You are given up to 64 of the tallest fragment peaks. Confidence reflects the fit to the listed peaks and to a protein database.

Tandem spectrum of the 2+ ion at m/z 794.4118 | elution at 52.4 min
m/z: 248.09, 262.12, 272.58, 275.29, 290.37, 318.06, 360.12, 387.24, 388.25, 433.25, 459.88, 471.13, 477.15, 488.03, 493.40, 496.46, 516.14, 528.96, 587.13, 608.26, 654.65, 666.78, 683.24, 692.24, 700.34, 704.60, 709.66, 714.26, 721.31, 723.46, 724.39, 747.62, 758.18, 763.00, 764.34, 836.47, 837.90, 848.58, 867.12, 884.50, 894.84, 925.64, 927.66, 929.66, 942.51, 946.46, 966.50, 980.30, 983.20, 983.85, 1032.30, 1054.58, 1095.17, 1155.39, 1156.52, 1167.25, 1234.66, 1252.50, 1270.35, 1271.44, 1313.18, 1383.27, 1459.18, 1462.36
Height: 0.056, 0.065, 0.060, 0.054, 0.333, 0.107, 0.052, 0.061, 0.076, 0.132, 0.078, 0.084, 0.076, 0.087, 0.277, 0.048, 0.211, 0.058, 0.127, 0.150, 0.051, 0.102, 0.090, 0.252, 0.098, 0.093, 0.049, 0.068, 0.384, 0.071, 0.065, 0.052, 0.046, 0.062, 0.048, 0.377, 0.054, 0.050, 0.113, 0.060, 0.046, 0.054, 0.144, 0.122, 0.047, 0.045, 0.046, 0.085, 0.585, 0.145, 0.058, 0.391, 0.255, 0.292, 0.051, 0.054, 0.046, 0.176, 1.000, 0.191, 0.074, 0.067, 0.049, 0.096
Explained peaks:
1270.35,y(11)
983.20,y(8)
1054.58,y(9)
721.31,y(6)
836.47,y(7)
290.37,a(2)
1155.39,y(10)
493.40,y(4)
1095.17,b(9)
692.24,y(12)(2+)
516.14,b(4)-H2O
1271.44,y(11) iso1
1252.50,y(11)-H2O
608.26,y(5)
433.25,b(3)
587.13,b(5)-H2O
867.12,b(7)
318.06,b(2)
683.24,y(12)-H2O(2+)
980.30,b(8)
275.29,y(2)
1156.52,y(10) iso1
966.50,y(8)-NH3
Match: (+57.02)-FLDTAFDLDAFKK
Certainty: probable, 85%
Other candidates: none found
Share of listed intensity explained: 67%
Cleavages seen: 10 of 12
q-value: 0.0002
Source protein: 2-oxoglutarate dehydrogenase complex component E1 (Ogdh, Q60597)
Position in protein: 1009-1021
Species: Mus musculus
Precursor neutral mass: 1586.809 Da

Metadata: Sample source (organism): Mus musculus. Recorded for this sample: material: heart ventricle lysate. Protease for the digest: trypsin. Precursors were fragmented using CID; instrument: LTQ Orbitrap Discovery. Expect fragment mass errors of up to 0.5 m/z.